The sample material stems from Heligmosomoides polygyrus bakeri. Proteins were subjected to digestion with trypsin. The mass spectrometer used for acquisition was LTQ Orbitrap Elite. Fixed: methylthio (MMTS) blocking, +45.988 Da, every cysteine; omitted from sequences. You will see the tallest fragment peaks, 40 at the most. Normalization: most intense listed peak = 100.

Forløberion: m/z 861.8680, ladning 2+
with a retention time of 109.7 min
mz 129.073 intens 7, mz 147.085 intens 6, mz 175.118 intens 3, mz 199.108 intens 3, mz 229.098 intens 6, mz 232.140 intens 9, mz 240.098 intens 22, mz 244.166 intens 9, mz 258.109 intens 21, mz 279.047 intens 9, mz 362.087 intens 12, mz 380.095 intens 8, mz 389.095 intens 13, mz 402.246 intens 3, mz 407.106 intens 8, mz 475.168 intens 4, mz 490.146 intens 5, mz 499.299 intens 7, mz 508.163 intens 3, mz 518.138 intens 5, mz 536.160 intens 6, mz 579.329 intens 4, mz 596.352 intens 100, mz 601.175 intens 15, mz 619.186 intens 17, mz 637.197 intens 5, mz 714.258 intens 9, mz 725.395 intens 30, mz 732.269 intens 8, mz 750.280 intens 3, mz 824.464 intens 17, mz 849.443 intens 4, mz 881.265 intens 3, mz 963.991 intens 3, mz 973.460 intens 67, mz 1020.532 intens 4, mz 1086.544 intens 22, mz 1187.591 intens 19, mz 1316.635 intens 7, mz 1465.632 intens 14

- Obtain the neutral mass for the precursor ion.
  Applying (m/z − 1.00728) × 2 yields 1721.721 Da.

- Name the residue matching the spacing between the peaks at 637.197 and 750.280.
  For a gap of 113.083, the match is leucine or isoleucine (L/I), with residue mass 113.084.

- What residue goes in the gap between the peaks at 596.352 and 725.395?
  The peaks are 129.043 apart, matching glutamate (E) with residue mass 129.043.

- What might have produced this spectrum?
  EQCETICVEPPGIGR [confident]

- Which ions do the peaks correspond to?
  596.352 = y6, 973.460 = y9, 725.395 = y7, 1086.544 = y10, 240.098 = b2-H2O, 258.109 = b2, 1187.591 = y11, 824.464 = y8, 619.186 = b5-H2O, 1465.632 = y13, 389.095 = b3-H2O, 362.087 = int CET-H2O, 279.047 = int CE, 232.140 = y2, 732.269 = b6-H2O, 380.095 = int CET, 407.106 = b3, 1316.635 = y12, 499.299 = y5, 518.138 = b4-H2O, 637.197 = b5, 475.168 = int CVEP, 579.329 = y6-NH3, 881.265 = b7-H2O, 402.246 = y4, 750.280 = b6, 175.118 = y1

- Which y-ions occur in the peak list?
  y1, y2, y4, y5, y6, y7, y8, y9, y10, y11, y12 and y13.

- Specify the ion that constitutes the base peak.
  The m/z 596.352 peak is y6, meaning the last 6 residues (PPGIGR), charge 1+.

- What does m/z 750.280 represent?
  The annotation at m/z 750.280 is b6, which stands for the first 6 residues (EQCETI), charge 1+.

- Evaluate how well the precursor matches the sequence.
  A theoretical m/z of 861.8695 puts the error at -1.8 ppm.